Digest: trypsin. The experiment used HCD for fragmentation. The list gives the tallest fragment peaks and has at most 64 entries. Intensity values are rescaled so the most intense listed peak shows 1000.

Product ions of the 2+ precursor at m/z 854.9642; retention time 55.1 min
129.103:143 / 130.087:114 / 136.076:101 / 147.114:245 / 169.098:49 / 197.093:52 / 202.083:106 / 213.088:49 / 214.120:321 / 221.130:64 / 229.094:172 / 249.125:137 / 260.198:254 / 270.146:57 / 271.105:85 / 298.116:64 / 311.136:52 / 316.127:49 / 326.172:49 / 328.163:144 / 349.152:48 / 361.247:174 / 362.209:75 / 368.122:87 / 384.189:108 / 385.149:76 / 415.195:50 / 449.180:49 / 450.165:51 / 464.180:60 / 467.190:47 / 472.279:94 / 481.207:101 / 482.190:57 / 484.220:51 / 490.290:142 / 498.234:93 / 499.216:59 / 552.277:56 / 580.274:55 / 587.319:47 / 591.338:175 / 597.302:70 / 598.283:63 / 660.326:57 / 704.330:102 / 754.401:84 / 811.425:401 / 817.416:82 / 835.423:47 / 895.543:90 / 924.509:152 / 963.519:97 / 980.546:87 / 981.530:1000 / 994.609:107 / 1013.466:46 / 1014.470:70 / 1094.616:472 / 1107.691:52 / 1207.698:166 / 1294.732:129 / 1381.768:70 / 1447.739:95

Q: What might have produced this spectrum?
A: VNNSSLIGLGYTQ[Deamidated]TLK
Confidence: very strong

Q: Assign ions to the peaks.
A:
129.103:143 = y1-H2O+ / 130.087:114 = y1-NH3+ / 136.076:101 = Imm-Y / 147.114:245 = y1+ / 169.098:49 = ? / 197.093:52 = b2-NH3+ / 202.083:106 = NS internal / 213.088:49 = ? / 214.120:321 = b2+ / 221.130:64 = ? / 229.094:172 = NN internal / 249.125:137 = ? / 260.198:254 = y2+ / 270.146:57 = ? / 271.105:85 = ? / 298.116:64 = NNS-H2O internal / 311.136:52 = b3-NH3+ / 316.127:49 = NNS internal / 326.172:49 = ? / 328.163:144 = b3+ / 349.152:48 = ? / 361.247:174 = y3+ / 362.209:75 = ? / 368.122:87 = ? / 384.189:108 = ? / 385.149:76 = ? / 415.195:50 = b4+ / 449.180:49 = ? / 450.165:51 = ? / 464.180:60 = ? / 467.190:47 = ? / 472.279:94 = y4-H2O+ / 481.207:101 = ? / 482.190:57 = ? / 484.220:51 = b5-H2O+ / 490.290:142 = y4+ / 498.234:93 = ? / 499.216:59 = ? / 552.277:56 = ? / 580.274:55 = ? / 587.319:47 = ? / 591.338:175 = y5+ / 597.302:70 = b6-H2O+ / 598.283:63 = b6-NH3+ / 660.326:57 = ? / 704.330:102 = ? / 754.401:84 = y6+ / 811.425:401 = y7+ / 817.416:82 = ? / 835.423:47 = ? / 895.543:90 = ? / 924.509:152 = y8+ / 963.519:97 = y9-H2O+ / 980.546:87 = ? / 981.530:1000 = y9+ / 994.609:107 = ? / 1013.466:46 = ? / 1014.470:70 = ? / 1094.616:472 = y10+ / 1107.691:52 = ? / 1207.698:166 = y11+ / 1294.732:129 = y12+ / 1381.768:70 = y13+ / 1447.739:95 = ?

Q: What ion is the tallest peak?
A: The identity of the m/z 981.530 peak is y9+: the last 9 residues (GLGYTQTLK), charge 1+.

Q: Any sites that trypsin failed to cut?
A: It has none.

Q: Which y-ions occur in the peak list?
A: y1, y2, y3, y4, y5, y6, y7, y8, y9, y10, y11, y12 and y13.